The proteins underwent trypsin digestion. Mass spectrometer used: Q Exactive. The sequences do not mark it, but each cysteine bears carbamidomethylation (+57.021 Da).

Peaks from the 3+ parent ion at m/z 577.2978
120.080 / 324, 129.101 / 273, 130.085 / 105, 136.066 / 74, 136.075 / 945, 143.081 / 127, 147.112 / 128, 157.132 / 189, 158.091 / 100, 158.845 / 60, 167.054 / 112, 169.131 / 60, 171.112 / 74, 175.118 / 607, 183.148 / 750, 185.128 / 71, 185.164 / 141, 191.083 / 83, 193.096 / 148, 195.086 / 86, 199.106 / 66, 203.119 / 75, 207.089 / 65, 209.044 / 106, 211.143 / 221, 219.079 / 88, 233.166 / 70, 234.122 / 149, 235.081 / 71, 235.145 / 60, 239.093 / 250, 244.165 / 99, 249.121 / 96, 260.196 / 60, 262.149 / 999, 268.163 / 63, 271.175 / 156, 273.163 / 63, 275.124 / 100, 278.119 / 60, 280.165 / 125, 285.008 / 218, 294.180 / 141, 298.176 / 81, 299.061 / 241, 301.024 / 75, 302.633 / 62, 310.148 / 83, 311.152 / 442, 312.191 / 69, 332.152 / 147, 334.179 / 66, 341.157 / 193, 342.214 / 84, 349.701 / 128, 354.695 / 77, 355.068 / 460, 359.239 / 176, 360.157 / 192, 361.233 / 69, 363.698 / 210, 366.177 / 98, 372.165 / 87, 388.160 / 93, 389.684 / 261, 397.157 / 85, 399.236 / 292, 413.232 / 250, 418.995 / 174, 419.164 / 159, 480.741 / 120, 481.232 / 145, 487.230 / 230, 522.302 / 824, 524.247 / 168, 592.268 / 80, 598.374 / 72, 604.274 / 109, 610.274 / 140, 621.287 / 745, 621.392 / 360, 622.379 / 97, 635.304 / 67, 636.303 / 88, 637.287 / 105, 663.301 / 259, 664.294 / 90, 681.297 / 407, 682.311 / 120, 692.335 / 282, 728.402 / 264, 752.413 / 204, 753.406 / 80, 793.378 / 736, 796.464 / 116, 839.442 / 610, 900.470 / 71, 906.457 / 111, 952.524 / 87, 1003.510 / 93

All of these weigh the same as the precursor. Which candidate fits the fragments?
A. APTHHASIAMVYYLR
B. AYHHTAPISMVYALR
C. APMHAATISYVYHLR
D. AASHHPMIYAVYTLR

B.

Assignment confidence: firm
Explained peaks:
  136.08 immonium Y
  158.09 y(1)-NH3+
  175.12 y(1)+
  271.18 y(2)-NH3+
  280.17 internal-PIS-H2O
  298.18 internal-PIS
  310.15 internal-HTA
  332.15 b(6)-H2O++
  341.16 b(6)++
  342.21 y(3)-NH3+
  359.24 y(3)+
  372.17 b(3)+
  389.68 b(7)++
  480.74 b(9)-H2O++
  522.30 y(4)+
  610.27 b(5)+
  663.30 b(6)-H2O+
  752.41 y(6)+
  839.44 y(7)+
  952.52 y(8)+
Probably mixed in: KIHSYVPITAPFDSR (3+), giving y(2)+ 262.15, y(4)+ 524.25, y(6)+ 692.34, b(6)+ 728.40, y(7)+ 793.38